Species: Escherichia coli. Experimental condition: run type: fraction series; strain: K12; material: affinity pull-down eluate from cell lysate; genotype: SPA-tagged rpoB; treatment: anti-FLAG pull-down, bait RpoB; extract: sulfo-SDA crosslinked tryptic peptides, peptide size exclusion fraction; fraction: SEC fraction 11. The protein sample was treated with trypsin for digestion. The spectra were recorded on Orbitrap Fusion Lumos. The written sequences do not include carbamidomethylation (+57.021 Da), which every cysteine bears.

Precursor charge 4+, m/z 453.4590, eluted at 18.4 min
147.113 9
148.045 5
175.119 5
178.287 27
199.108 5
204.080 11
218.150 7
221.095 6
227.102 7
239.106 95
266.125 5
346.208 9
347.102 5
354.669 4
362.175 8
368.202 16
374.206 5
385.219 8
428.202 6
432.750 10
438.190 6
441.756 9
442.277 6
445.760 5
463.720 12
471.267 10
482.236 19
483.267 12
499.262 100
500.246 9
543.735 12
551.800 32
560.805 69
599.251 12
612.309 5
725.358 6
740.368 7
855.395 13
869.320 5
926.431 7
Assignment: LRDNPECADQEHQAK, high
Explained intensity: 48%; Backbone bonds with an ion: 11 of 14; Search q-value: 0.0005; From protein: Phosphoribosylformylglycinamidine synthase (purL, Q8XA46); Location: 995-1009; Taxon: Escherichia coli; Precursor neutral mass: 1809.807 Da
Assigned peaks:
147.113  y1
199.108  int(PE-CO)
218.150  y2
227.102  int(PE)
266.125  int(HQ)
346.208  y3
347.102  int(CAD)
354.669  b6-NH3++
362.175  y6-NH3++
385.219  b3
428.202  y7++
438.190  y11+++
463.720  y8++
471.267  a4
482.236  b4-NH3
483.267  y4
499.262  b4
543.735  y9++
599.251  y10-H2O++
612.309  y5
725.358  b6
740.368  y6
855.395  y7
926.431  y8